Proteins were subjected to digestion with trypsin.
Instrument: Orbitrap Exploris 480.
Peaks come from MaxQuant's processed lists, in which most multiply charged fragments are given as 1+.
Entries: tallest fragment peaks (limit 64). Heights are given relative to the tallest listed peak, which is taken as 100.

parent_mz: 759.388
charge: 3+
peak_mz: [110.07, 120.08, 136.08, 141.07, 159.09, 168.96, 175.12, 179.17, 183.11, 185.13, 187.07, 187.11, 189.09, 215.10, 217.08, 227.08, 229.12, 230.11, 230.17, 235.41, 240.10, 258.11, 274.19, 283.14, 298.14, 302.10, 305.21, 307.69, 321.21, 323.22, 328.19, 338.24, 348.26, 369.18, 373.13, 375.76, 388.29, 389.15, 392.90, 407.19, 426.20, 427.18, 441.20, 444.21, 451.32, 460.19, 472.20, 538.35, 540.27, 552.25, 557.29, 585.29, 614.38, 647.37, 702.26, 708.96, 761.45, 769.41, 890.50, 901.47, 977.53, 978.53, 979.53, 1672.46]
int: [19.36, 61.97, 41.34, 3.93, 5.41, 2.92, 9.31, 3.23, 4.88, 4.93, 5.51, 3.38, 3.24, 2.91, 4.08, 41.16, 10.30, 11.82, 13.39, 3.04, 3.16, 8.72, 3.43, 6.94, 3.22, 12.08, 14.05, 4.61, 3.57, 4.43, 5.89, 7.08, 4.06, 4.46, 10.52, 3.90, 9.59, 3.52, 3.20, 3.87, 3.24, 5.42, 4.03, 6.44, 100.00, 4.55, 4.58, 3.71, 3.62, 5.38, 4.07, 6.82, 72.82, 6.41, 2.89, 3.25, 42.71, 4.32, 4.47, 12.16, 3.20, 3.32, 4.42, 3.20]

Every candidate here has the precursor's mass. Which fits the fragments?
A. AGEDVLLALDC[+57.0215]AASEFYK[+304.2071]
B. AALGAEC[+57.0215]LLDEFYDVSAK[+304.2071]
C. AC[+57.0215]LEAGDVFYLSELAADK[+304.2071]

Option A, AGEDVLLALDC[+57.0215]AASEFYK[+304.2071]. Looking at matched b and y ions, we get 11 for A, 1 for B and 1 for C.

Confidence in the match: confident, 99%
Matched peaks:
y1: 451.32
y2: 614.38
F immonium: 120.08
y3: 761.45
Y immonium: 136.08
cleaved tag: 305.21
a3: 230.11
b4: 373.13
internal LD: 229.12
b3: 258.11
b6: 585.29
a5: 444.21
internal DVL: 328.19
internal GE: 187.07
internal LA: 185.13
y2++: 307.69
b5: 472.20
internal ALDC[+57.0215]: 460.19
y4: 890.50
b8: 769.41
internal SE: 217.08
a6: 557.29
internal LDC[+57.0215]: 389.15
internal DV-CO: 187.11
y5 M+1: 978.53
internal SE-CO: 189.09
y5: 977.53
b3-H2O: 240.10
internal DV: 215.10